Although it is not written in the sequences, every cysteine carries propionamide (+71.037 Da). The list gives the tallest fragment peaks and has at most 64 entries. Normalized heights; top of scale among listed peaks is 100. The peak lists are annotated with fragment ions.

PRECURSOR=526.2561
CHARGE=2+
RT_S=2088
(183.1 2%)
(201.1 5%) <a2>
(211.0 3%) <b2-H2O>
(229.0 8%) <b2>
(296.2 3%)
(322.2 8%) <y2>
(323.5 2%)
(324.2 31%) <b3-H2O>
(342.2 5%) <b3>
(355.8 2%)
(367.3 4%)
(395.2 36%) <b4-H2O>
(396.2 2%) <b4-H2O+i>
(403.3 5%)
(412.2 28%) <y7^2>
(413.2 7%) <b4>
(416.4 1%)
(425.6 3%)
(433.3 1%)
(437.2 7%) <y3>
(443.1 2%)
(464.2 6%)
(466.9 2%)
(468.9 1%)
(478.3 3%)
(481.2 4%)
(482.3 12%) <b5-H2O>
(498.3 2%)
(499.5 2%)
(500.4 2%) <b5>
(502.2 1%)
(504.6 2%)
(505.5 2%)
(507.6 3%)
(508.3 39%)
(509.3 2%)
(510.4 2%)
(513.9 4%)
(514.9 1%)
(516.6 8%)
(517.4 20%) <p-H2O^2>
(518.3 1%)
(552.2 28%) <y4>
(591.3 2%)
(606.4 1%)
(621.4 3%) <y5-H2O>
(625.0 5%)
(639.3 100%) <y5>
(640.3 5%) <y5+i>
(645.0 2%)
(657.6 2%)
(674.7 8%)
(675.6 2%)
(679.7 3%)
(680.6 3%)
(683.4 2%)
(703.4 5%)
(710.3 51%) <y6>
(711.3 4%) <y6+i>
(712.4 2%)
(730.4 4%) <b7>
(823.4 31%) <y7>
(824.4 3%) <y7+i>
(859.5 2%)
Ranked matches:
#1 EVLASDDFR (99%)
Share of listed intensity explained: 73%; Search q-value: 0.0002; Order taken from the database: E1-V2, F8-R9

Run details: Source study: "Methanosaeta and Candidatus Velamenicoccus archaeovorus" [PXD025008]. Experimental condition: run type: fraction series; organism: Methanosaeta and Candidatus Velamenicoccus archaeovorus (enrichment culture); material: cells; medium: methanogenic medium with limonene as carbon source; extract: 10 000 S pellet (10kS cells); fraction: gel slice 04. Enzyme used for proteolysis: trypsin. The fragmentation method was CID, and the measurements were made on LTQ Orbitrap Velos. Fragments were measured at unit resolution, so match them within 0.5 m/z.